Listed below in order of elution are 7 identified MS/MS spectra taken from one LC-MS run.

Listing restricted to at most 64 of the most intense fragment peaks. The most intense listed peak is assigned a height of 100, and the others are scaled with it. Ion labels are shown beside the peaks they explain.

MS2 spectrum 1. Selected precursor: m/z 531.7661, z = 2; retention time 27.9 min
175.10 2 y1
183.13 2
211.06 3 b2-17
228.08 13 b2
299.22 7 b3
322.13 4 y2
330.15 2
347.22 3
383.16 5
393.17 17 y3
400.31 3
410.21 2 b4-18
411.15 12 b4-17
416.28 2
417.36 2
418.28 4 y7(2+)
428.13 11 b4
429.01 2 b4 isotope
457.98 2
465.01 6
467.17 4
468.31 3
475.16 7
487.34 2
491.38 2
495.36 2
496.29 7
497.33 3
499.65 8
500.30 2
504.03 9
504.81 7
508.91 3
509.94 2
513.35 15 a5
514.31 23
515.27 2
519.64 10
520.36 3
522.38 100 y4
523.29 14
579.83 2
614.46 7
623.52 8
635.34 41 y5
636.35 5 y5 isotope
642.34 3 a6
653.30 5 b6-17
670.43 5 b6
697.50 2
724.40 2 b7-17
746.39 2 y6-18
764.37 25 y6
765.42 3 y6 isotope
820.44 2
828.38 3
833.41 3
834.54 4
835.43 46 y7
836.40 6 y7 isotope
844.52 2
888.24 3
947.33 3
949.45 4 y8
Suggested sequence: LNAELEAM(+15.99)R
Conf.: 0.99
Molecular formula: C43H75N13O16S
Monoisotopic mass: 1061.5175 Da

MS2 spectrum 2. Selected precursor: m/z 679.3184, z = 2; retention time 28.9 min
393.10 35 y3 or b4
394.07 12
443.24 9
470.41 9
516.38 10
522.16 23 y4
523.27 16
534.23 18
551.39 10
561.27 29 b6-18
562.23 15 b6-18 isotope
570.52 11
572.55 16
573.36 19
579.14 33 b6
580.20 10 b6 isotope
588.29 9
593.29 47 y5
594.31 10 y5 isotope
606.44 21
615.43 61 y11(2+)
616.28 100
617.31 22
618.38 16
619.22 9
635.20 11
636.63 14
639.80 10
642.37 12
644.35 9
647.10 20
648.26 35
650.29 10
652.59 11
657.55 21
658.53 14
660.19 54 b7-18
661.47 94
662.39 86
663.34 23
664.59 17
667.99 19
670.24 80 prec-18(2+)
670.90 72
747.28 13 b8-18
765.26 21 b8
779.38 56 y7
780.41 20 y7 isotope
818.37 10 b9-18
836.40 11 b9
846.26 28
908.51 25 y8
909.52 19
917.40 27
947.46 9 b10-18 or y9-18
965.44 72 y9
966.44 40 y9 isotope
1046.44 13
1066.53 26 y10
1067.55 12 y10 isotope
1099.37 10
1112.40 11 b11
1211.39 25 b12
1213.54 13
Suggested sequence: GAYTGEVSAEM(+15.99)VK
Conf.: 0.99
Molecular formula: C57H92N14O22S
Monoisotopic mass: 1356.6231 Da

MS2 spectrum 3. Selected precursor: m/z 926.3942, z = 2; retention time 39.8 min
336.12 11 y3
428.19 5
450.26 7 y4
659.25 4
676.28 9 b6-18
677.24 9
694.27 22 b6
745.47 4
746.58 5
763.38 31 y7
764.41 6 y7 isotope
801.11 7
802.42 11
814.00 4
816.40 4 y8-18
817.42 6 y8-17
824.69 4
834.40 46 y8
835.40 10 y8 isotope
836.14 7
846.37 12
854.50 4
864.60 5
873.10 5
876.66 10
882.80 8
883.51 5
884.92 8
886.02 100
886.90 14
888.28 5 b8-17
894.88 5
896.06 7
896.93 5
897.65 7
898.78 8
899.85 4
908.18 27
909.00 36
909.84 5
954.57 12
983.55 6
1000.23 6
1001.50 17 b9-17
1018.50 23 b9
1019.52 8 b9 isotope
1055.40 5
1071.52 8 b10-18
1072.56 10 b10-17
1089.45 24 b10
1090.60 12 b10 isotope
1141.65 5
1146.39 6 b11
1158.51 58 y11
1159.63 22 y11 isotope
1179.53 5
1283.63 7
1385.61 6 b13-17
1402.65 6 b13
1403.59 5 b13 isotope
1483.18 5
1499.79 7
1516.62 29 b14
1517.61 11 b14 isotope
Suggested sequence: TEM(+15.99)DSNPNLAGQQNPGY
Conf.: 0.90
Molecular formula: C75H114N22O31S
Monoisotopic mass: 1850.7741 Da

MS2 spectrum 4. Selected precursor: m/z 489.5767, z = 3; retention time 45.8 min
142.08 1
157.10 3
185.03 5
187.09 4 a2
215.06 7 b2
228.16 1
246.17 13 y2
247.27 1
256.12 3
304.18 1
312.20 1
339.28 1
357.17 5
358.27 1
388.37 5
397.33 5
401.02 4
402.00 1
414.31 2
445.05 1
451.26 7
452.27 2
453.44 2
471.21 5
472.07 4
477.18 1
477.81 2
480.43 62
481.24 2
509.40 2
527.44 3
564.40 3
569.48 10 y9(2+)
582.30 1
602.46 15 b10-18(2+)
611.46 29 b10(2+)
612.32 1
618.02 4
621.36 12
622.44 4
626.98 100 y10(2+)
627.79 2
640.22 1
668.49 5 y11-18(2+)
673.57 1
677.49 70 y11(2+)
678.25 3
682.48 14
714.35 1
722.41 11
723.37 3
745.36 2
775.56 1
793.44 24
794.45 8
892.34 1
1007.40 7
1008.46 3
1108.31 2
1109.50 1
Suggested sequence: ITDFYLDHTDVK
Conf.: 0.99
Molecular formula: C67H99N15O22
Monoisotopic mass: 1465.7089 Da

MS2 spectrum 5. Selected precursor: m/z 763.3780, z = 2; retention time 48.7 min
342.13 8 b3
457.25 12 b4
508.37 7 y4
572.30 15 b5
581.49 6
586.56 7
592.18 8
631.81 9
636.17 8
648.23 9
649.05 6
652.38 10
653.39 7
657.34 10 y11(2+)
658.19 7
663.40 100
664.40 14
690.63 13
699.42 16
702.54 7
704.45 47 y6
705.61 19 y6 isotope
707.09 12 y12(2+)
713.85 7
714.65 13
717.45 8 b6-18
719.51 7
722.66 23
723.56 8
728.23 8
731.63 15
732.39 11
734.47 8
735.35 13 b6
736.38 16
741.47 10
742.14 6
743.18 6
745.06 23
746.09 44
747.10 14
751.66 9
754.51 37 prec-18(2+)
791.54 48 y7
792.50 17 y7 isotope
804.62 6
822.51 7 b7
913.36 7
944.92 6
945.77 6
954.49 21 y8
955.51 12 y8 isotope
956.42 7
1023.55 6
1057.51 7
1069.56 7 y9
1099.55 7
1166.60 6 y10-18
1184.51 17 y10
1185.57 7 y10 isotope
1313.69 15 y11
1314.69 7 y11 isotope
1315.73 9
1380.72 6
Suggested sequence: LVEDDYSPVM(+15.99)ITK
Conf.: 0.99
Molecular formula: C67H108N14O24S
Monoisotopic mass: 1524.7382 Da

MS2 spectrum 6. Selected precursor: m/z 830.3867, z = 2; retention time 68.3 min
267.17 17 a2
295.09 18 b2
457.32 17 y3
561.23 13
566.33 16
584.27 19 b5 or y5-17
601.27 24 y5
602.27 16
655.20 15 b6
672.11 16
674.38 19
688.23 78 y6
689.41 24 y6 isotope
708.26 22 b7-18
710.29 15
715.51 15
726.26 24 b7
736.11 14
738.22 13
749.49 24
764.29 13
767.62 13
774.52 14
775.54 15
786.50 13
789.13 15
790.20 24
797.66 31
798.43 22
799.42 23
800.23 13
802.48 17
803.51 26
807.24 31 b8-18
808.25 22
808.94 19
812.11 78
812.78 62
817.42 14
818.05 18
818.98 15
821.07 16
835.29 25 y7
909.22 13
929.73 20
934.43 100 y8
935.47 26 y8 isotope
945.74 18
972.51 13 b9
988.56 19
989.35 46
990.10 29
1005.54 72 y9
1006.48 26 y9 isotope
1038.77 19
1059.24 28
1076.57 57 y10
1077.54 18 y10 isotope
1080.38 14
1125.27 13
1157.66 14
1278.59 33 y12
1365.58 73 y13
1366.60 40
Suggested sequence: FFSSDAAVFSGSYFK
Conf.: 0.99
Molecular formula: C80H106N16O23
Monoisotopic mass: 1658.7617 Da

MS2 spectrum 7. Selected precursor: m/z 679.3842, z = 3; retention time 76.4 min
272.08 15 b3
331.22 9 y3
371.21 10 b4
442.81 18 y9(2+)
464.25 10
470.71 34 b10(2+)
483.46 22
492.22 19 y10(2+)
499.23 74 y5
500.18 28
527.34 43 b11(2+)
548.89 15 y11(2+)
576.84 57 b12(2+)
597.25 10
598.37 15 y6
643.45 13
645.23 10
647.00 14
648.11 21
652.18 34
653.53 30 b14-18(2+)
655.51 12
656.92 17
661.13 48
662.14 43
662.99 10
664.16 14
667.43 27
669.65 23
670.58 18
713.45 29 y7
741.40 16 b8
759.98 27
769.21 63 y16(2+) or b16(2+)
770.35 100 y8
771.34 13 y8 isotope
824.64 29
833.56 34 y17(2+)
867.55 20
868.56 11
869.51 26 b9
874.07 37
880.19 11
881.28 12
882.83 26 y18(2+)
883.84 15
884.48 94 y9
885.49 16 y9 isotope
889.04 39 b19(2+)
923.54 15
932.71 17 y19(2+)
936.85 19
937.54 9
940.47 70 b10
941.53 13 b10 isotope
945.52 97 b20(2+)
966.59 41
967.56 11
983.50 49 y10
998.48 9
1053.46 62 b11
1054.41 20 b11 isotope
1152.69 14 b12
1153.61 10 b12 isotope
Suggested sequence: TAVVEGLAQAIVNGDVPAAIK
Conf.: 0.99
Molecular formula: C90H154N24O29
Monoisotopic mass: 2035.1314 Da

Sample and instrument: Digested with trypsin. The measurements used LTQ Orbitrap Velos as the mass spectrometer and CID for fragmentation. Expect fragment mass errors of up to 0.5 m/z.